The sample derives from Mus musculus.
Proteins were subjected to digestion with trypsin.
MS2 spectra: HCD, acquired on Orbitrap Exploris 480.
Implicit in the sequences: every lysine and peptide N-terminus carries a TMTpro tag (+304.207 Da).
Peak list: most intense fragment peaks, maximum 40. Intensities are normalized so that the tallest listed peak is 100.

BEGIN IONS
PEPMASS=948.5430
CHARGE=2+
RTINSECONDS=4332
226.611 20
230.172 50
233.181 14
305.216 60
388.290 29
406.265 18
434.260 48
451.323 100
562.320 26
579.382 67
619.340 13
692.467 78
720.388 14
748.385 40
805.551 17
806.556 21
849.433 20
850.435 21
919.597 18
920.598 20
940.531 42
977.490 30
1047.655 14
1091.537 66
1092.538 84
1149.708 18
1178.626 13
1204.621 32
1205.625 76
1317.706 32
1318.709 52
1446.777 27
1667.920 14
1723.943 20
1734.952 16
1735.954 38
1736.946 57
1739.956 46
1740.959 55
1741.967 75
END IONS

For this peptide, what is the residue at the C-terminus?
Lysine, symbol K.

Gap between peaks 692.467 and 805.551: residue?
With a residue mass of 113.084, leucine or isoleucine (L/I) matches the gap of 113.084.

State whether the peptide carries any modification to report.
No.

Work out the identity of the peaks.
ion	m/z
y1	451.323
y2	579.382
y3	692.467
y4	805.551
y5	919.597
y6	1047.655
b1	434.260
b2	562.320
b3	619.340
b4	748.385
b5	849.433
b6	977.490
b7	1091.537
b8	1204.621
b9	1317.706
a1	406.265
a4	720.388
whole tag	305.216
b5 iso1	850.435
y5 iso1	920.598
b7 iso1	1092.538

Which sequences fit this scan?
EQGETQNILQK
Confidence: confident, 99%

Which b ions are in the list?
b1, b2, b3, b4, b5, b6, b7, b8 and b9.

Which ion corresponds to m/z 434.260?
The peak at m/z 434.260 is the ion b1, which here means the first residue (E), charge 1+.

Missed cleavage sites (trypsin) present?
Missed cleavages: none.

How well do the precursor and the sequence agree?
The m/z should be 948.5377 in theory, so the error is +5.5 ppm.